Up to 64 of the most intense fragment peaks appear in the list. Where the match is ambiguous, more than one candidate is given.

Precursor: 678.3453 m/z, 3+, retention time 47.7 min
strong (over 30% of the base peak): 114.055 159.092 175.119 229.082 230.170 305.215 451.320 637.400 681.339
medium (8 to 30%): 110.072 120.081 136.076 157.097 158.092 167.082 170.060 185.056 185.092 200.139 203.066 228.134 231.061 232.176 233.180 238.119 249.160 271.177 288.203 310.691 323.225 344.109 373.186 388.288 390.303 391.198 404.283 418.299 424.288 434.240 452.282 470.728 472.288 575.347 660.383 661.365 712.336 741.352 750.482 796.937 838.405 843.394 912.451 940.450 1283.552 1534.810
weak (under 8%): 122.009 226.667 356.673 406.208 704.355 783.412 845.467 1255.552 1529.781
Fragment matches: {"114.055": "b1", "159.092": "W immonium", "229.082": "b2", "305.215": "tag ion", "310.691": "y2-17(2+)", "344.109": "b3", "451.320": "y1", "637.400": "y2", "750.482": "y3", "796.937": "y11(2+)", "845.467": "y12(2+)", "1255.552": "a12", "1283.552": "b12"}
Suggested sequence: [Acetyl]-ADDPSAADRNVEIWK[TMTpro]
ID confidence: 99%
Chemical formula: C82[13C]7H138N22[15N]2O30
Monoisotopic mass: 2032.0186 Da
Error: -2.2 ppm
Share of listed intensity explained: 37%
Backbone bonds with an ion: 7 of 14
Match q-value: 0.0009
Protein: Eukaryotic peptide chain release factor subunit 1 (ETF1, P62495)
Organism: Homo sapiens

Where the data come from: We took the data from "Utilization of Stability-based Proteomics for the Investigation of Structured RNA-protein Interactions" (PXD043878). Organism(s): Homo sapiens. Enzymatic digestion was performed using trypsin. Acquisition: HCD on Orbitrap Exploris 480.